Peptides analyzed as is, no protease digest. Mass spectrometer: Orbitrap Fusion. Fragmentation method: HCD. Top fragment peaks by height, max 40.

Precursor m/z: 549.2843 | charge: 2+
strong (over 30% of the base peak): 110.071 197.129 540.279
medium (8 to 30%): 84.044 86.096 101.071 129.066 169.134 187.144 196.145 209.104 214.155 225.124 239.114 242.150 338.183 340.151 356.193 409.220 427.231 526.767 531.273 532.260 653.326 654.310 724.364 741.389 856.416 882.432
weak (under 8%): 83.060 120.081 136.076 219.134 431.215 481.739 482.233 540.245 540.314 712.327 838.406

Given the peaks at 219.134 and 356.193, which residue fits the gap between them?
With a residue mass of 137.059, histidine (H) matches the gap of 137.059.

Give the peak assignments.
219.134 → y2
356.193 → y3
427.231 → y4
540.314 → y5
741.389 → y7
856.416 → y8
242.150 → b2
338.183 → y3-H2O
409.220 → y4-H2O
838.406 → y8-H2O
225.124 → b2-NH3
340.151 → b3-NH3
540.245 → b5-H2O
653.326 → b6-H2O
654.310 → b6-NH3
724.364 → b7-H2O
431.215 → b8-H2O++
481.739 → b9-H2O++
482.233 → b9-NH3++
101.071 → a1
214.155 → a2
540.279 → prec-H2O++
209.104 → int AH
239.114 → int HT
84.044 → imm. Q-NH3
86.096 → imm. L/I
110.071 → imm. H

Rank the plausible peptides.
QIDSNIAHTV, probability 99%

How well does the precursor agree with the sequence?
By calculation the m/z is 549.2829, which means an error of +2.5 ppm.

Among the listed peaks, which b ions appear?
b2.

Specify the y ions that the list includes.
y2, y3, y4, y5, y7 and y8.

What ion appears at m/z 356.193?
The peak at m/z 356.193 is assigned to y3, which represents the last 3 residues (HTV), charge 1+.